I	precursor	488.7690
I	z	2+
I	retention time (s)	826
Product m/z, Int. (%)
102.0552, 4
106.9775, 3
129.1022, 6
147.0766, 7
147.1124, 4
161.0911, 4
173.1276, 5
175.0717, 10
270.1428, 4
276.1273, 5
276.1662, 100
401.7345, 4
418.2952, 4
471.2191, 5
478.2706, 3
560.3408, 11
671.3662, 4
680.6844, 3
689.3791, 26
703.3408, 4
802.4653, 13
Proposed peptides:
  SSIENLSVK (firm, 99%)
PTMs: none; Elemental formula: C41H73N11O16; Share of listed intensity explained: 40%; Observed mass: 975.523 Da
Annotated peaks: y6+ at 689.3791 | y7+ at 802.4653 | y5+ at 560.3408 | b2+ at 175.0717 | a2+ at 147.0766 | y1-H2O+ at 129.1022 | y6-H2O+ at 671.3662 | y1+ at 147.1124 | b3-H2O+ at 270.1428 | y7++ at 401.7345 | immonium E at 102.0552

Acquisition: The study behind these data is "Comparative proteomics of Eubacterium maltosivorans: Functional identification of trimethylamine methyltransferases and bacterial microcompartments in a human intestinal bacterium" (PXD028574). Organism of origin: Eubacterium maltosivorans. Sample conditions: material: cells; medium: basal medium with 2.5 g/L peptone and 2.5 g/L yeast extract; time: late exponential phase. The enzyme used for digestion was trypsin. Fragment spectra were generated by HCD and measured on Orbitrap Exploris 480.